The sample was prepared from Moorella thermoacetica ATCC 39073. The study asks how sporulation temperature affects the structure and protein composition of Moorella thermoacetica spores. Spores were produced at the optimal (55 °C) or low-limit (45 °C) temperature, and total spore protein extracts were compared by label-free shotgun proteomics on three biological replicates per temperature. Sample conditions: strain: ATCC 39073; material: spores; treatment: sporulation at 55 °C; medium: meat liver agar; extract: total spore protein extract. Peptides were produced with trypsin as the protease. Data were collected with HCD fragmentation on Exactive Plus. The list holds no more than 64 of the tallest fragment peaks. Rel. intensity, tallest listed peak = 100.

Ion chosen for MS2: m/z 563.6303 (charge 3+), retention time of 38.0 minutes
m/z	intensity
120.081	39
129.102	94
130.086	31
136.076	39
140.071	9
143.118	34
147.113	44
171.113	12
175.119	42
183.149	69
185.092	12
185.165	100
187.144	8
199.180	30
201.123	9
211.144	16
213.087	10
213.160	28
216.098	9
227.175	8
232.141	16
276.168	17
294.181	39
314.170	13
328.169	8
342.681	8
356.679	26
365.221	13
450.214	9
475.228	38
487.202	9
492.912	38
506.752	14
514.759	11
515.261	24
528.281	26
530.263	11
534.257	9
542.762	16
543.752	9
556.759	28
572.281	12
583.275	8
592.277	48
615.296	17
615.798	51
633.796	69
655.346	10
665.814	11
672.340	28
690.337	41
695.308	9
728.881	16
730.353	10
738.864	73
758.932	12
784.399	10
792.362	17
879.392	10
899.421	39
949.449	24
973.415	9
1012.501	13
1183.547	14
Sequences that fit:
1. VLPITDRHNDYAFK - confident
Elemental formula: C77H117N21O22 | Precursor mass error: +0.5 ppm | Matched intensity: 45% | Measured neutral mass: 1687.869 Da | Order not shown by the fragments: V1-L2, D6-D10
Interpreted peaks:
* 185.165 = a2
* 129.102 = y1-H2O
* 738.864 = y12^2
* 633.796 = y10^2
* 147.113 = y1
* 690.337 = y11^2
* 136.076 = imm(Y)
* 120.081 = imm(F)
* 294.181 = y2
* 492.912 = y12^3
* 130.086 = y1-NH3
* 213.160 = b2
* 528.281 = y4
* 276.168 = y2-H2O
* 365.221 = y3
* 730.353 = y12-NH3^2
* 583.275 = y9^2